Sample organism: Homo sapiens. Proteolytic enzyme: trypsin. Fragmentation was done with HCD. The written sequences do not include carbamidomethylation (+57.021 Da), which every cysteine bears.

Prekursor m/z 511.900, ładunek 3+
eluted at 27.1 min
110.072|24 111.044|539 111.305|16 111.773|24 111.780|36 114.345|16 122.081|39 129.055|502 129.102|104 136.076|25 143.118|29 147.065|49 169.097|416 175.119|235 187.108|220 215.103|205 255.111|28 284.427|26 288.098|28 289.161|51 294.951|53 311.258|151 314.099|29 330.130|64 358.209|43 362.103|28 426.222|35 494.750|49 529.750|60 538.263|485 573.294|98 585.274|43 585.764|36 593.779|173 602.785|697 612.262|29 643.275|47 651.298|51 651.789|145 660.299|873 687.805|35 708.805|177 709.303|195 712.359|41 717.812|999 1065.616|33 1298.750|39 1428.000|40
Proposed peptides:
  VDDESMQRFHNR 99%
Molecular formula: C62H96N22O22S | Source protein: Pre-mRNA-processing-splicing factor 8 (PRPF8, Q6P2Q9) | Residues: 1232-1243 | Taxon: Homo sapiens | Residues whose order the peaks leave open: M6-R8
Annotation:
imm H 110.072
y1 175.119
a2 187.108
b2 215.103
y2 289.161
b3 330.130
y3 426.222
y7 2+ 494.750
y8-NH3 2+ 529.750
y8 2+ 538.263
y4 573.294
y9-H2O 2+ 593.779
y9 2+ 602.785
y10-H2O 2+ 651.298
y10-NH3 2+ 651.789
y10 2+ 660.299
y11-H2O 2+ 708.805
y11-NH3 2+ 709.303
y5-NH3 712.359
y11 2+ 717.812